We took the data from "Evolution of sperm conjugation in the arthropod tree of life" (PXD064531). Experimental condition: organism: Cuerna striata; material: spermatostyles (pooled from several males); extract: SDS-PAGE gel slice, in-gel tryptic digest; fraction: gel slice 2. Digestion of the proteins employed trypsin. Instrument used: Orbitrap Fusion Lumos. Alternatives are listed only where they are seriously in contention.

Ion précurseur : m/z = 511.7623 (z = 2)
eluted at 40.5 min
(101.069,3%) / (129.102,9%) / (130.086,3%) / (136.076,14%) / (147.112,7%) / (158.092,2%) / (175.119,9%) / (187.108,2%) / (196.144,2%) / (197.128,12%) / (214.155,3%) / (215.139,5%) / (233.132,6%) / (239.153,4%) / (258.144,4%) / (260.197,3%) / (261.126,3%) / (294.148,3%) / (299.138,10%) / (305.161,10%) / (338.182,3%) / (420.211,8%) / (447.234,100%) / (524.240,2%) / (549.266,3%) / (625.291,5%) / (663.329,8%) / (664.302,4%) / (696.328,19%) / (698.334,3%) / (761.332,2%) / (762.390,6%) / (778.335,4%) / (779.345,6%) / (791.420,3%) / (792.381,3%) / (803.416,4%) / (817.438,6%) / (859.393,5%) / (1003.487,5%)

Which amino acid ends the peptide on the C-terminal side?
Lysine, i.e. K.

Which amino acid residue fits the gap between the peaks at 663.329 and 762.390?
They sit 99.061 apart, and that matches valine (V) (residue mass 99.068).

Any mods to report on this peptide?
Yes, namely oxidation on M1.

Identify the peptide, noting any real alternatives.
M(ox)LVSGSGDIK [99%]

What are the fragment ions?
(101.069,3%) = none / (129.102,9%) = y1-H2O / (130.086,3%) = y1-NH3 / (136.076,14%) = none / (147.112,7%) = y1 / (158.092,2%) = none / (175.119,9%) = none / (187.108,2%) = int VS / (196.144,2%) = none / (197.128,12%) = b2-CH4SO / (214.155,3%) = none / (215.139,5%) = none / (233.132,6%) = a2 / (239.153,4%) = none / (258.144,4%) = none / (260.197,3%) = y2 / (261.126,3%) = b2 / (294.148,3%) = none / (299.138,10%) = none / (305.161,10%) = none / (338.182,3%) = none / (420.211,8%) = none / (447.234,100%) = none / (524.240,2%) = none / (549.266,3%) = none / (625.291,5%) = none / (663.329,8%) = y7 / (664.302,4%) = none / (696.328,19%) = none / (698.334,3%) = none / (761.332,2%) = none / (762.390,6%) = y8 / (778.335,4%) = none / (779.345,6%) = none / (791.420,3%) = none / (792.381,3%) = none / (803.416,4%) = none / (817.438,6%) = none / (859.393,5%) = none / (1003.487,5%) = none

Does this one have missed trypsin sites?
There are none.

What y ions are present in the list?
y1, y2, y7 and y8.

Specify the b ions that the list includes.
b2.